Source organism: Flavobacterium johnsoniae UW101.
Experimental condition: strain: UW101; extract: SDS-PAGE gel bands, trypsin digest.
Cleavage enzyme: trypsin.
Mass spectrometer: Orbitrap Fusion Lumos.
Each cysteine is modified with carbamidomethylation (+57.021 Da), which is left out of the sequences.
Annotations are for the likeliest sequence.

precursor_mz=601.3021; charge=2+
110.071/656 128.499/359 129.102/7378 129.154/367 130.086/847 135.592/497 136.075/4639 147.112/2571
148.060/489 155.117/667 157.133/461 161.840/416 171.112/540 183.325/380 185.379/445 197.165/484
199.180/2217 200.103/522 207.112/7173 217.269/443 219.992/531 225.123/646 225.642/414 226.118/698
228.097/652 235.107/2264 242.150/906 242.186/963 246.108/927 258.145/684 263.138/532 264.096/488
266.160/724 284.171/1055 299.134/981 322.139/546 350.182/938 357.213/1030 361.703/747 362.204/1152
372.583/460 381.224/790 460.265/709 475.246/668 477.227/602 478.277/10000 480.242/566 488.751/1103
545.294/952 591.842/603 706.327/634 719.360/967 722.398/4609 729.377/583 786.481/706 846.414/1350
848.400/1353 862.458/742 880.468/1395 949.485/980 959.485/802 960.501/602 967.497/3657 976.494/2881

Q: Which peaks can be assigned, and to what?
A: 147.11 y1, 284.17 y2, 381.22 y3, 478.28 y4, 722.40 y6, 361.70 y6^2, 880.47 y8, 967.50 y9, 235.11 b2, 322.14 b3, 129.10 y1-H2O, 130.09 y1-NH3, 266.16 y2-H2O, 460.27 y4-H2O, 862.46 y8-H2O, 949.49 y9-H2O, 475.25 y9-H2O^2, 207.11 a2, 228.10 internal SGT-H2O, 246.11 internal SGT, 110.07 Imm-H, 136.08 Imm-Y

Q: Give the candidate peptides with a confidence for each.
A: AYSGTPFPPHK
Conf.: 99%

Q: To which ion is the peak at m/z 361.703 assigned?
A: It is y6^2 at m/z 361.703: the last 6 residues (PFPPHK), charge 2+.

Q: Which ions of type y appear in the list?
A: y1, y2, y3, y4, y6, y8 and y9.